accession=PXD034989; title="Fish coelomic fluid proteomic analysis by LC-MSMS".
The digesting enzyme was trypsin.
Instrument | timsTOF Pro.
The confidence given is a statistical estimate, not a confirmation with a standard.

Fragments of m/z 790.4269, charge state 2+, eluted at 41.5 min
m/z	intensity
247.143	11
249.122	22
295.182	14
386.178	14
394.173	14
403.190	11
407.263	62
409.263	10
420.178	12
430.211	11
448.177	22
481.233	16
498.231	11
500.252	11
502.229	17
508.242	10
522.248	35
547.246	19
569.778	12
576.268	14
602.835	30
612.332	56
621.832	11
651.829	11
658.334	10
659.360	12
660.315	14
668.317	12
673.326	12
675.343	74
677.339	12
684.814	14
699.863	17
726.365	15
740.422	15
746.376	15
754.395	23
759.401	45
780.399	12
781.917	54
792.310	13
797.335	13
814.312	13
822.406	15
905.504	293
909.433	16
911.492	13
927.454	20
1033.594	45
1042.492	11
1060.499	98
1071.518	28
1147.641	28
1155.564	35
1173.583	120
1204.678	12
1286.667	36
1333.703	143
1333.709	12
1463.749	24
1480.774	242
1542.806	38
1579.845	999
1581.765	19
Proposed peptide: VFEGNKPSNSIIFK
ID confidence: confident, 99%
Modified residues: none
Calculated monoisotopic mass: 1578.8406 Da
Precursor error: -0.9 ppm
Share of listed intensity explained: 73%
Measured neutral mass: 1578.839 Da
Order not shown by the fragments: P7-S10, F13-K14
Fragment assignments: y3 (407.263), y8 (905.504), y9 (1033.594), y10 (1147.641), y11(2+) (602.835), y12 (1333.709), y13 (1480.774), b2 (247.143), b5 (547.246), b6 (675.343), b10 (1060.499), b11 (1173.583), b12 (1286.667), y13-NH3 (1463.749), b10-H2O (1042.492), b11-H2O (1155.564), parent-NH3(2+) (781.917), parent (1579.845), internal PSNSII (612.332)